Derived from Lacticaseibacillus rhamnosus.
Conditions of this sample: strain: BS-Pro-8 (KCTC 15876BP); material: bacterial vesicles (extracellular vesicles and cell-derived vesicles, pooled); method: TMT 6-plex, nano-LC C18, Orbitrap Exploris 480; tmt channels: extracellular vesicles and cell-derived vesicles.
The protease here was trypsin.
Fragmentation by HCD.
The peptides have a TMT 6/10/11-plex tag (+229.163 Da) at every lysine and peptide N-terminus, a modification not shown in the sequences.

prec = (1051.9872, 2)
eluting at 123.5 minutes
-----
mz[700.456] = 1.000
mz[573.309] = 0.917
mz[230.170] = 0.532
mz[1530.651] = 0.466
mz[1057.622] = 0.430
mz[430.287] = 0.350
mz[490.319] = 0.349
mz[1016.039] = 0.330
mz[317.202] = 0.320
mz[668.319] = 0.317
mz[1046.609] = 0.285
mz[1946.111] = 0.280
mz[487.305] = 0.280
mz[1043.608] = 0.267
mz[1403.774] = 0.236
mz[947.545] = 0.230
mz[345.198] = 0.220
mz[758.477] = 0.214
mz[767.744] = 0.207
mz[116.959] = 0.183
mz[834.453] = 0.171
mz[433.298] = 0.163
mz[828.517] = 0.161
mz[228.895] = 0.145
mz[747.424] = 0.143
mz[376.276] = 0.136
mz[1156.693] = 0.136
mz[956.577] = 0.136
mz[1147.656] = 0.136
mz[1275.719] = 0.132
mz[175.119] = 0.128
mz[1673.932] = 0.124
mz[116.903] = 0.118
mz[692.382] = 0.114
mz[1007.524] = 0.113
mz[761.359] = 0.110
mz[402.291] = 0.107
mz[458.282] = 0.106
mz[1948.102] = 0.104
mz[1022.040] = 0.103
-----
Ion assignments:
- 573.309: b3
- 230.170: intact tag
- 1530.651: y14
- 430.287: a2
- 317.202: a1
- 668.319: y6
- 345.198: b1
- 175.119: y1
- 458.282: b2
Sequences that fit: {"DIDPSYEEAADAFGMSR": "90%"}
Modified residues: only the fixed ones; Elemental formula: C87[13C]4H136N21[15N]O33S; Theoretical neutral mass: 2101.9465 Da; Share of listed intensity explained: 34%; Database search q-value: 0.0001; Observed mass: 2101.960 Da
Another precursor seems to contribute: SIGPYSLVTQQPLGGK (2+, m/z 1052.12): y1 376.276, y2 433.298, b3 487.305, y3 490.319, y5 700.456, b5 747.424, y6 828.517, b6 834.453, b7 947.545, y7 956.577, b8 1046.609, y8 1057.622, b9 1147.656, y9 1156.693, b10 1275.719, b11 1403.774